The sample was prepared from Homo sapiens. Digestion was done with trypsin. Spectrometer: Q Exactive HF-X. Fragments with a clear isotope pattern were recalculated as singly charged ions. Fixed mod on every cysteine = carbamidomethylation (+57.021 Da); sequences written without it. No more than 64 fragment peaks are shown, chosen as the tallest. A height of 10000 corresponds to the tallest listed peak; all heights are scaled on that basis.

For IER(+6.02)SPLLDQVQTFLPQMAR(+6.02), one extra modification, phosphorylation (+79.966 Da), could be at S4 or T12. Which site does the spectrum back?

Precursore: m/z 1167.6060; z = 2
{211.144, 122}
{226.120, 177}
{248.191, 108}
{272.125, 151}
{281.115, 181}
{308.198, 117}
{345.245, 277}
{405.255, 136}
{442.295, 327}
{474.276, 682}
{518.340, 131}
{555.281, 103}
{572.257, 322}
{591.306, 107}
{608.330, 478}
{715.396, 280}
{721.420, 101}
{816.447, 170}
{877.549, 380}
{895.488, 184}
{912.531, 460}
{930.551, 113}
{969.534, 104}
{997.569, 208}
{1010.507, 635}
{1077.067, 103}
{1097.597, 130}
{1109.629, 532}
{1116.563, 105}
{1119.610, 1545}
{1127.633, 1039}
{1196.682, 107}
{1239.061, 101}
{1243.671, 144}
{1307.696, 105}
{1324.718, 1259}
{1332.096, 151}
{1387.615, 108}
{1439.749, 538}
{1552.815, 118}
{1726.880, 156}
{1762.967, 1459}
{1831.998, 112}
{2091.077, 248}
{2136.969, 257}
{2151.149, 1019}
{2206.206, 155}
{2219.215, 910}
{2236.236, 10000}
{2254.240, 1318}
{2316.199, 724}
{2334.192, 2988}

Site assignment: S4 (IER(+6.02)S(+79.97)PLLDQVQTFLPQMAR(+6.02)). Checked against b8+ at 1010.507, y11+ at 1324.718 and y15+ at 1762.967: S4 fits, no fit for T12.

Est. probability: 0.99
Peak annotations:
m/z 1762.967: y15+
m/z 1324.718: y11+
m/z 474.276: b4-H3PO4+
m/z 1010.507: b8+
m/z 1439.749: y12+
m/z 608.330: y5+
m/z 912.531: b8-H3PO4+
m/z 572.257: b4+
m/z 997.569: y17-H3PO4++
m/z 895.488: b7+
m/z 1726.880: b14+
m/z 405.255: b3+
m/z 1097.597: y9+
m/z 1552.815: y13+
m/z 1831.998: y16-H3PO4+
m/z 591.306: y5-NH3+
m/z 1196.682: y10+
m/z 1307.696: y11-NH3+
m/z 969.534: y8+
m/z 721.420: y6+